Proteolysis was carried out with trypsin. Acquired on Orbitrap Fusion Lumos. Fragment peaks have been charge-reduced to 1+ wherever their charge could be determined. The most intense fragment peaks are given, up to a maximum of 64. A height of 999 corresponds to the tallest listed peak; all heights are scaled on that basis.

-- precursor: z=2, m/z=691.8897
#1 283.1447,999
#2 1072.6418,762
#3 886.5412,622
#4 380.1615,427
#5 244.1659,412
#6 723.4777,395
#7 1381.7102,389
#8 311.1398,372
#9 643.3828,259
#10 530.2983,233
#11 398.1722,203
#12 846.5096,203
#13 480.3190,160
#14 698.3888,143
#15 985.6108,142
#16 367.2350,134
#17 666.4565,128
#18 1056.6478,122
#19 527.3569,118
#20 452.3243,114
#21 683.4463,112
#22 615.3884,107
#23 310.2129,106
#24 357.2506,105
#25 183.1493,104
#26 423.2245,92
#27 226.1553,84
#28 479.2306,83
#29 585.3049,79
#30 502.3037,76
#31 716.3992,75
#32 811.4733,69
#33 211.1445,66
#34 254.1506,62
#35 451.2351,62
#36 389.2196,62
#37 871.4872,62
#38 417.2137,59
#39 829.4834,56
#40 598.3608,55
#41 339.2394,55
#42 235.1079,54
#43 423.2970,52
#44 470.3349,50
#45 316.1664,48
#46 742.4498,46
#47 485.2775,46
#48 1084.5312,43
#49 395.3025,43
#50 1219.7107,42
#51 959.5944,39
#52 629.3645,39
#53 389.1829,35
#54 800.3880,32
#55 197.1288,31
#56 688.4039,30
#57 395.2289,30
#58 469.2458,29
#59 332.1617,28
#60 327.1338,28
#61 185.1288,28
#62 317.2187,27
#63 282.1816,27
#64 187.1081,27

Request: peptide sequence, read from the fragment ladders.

With m/z 691.8897 and charge 2+, the precursor has a neutral mass of 1381.765 Da.

The y series is read from the C-terminus and starts from water plus a proton (19.018):
y2 244.1659: +225.1481 = a gap, perhaps K + P
y3 357.2506: +113.0847 = L/I
y4 470.3349: +113.0843 = L/I
y6 666.4565: +196.1216 = a gap, perhaps P + V
y7 723.4777: +57.0212 = G
y8 886.5412: +163.0635 = Y
y9 985.6108: +99.0696 = V
y10 1072.6418: +87.0310 = S
y11 1219.7107: +147.0689 = F
MH+ exceeds the last y ion by 163.06, corresponding to Y

Take a proton (1.007) as the start and read the b series from the N-terminus:
b2 311.1398: +310.1325 = a gap, perhaps F + Y
b3 398.1722: +87.0324 = S

Together the steps give YFSVYG[gap 196.1216]LL[gap 225.1481], with each open stretch written as its mass. Read L as L or I.

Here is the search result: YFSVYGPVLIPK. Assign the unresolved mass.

PV accounts for the 196.1216 gap (calc. 196.121).
PK accounts for the 225.1481 gap (calc. 225.148).
Whole peptide: calculated 1381.765 Da, measured 1381.765.

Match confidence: 0.99
Fragment assignments:
183.15  internal-IP-CO
187.11  internal-SV
197.13  internal-PV
211.14  internal-IP
226.16  y2-H2O
235.11  internal-FS
244.17  y2
254.15  internal-GPV
283.14  a2
310.21  internal-PVL
311.14  b2
339.24  y3-H2O
357.25  y3
367.24  internal-GPVL
380.16  b3-H2O
398.17  b3
417.21  internal-VYGP
423.30  internal-PVLI
452.32  y4-H2O
470.33  y4
479.23  b4-H2O
666.46  y6
723.48  y7
886.54  y8
985.61  y9
1072.64  y10
1219.71  y11